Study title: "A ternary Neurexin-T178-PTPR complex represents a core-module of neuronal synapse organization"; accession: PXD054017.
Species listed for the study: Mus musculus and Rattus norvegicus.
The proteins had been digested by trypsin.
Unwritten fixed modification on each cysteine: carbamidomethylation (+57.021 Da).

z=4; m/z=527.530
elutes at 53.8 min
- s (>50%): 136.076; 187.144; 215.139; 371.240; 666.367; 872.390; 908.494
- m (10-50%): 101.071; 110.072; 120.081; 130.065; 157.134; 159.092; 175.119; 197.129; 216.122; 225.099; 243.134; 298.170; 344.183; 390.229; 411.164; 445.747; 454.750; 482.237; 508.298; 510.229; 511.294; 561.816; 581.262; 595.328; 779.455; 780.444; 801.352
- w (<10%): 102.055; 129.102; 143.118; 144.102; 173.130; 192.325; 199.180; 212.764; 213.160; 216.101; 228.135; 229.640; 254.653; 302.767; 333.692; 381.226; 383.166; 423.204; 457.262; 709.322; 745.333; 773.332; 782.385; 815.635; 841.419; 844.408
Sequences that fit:
  GSEHVAYGAITLELASHPVR	99%
Modifications: none
Bonds covered: 14 of 19
Measured neutral mass: 2106.091 Da
Order taken from the database: G1-H4, Y7-G8, P18-V19
Assigned peaks:
175.119,y1
371.240,y3
508.298,y4
254.653,y4 2+
595.328,y5
298.170,y5 2+
666.367,y6
333.692,y6 2+
779.455,y7
390.229,y7 2+
908.494,y8
454.750,y8 2+
511.294,y9 2+
561.816,y10 2+
411.164,b4
510.229,b5
581.262,b6
801.352,b8
872.390,b9
381.226,y7-H2O 2+
445.747,y8-H2O 2+
383.166,a4
482.237,a5
187.144,internal IT-CO
197.129,internal PV
215.139,internal IT
225.099,internal SH
243.134,internal LE
344.183,internal TLE
457.262,internal ITLE
102.055,Imm-E
110.072,Imm-H
136.076,Imm-Y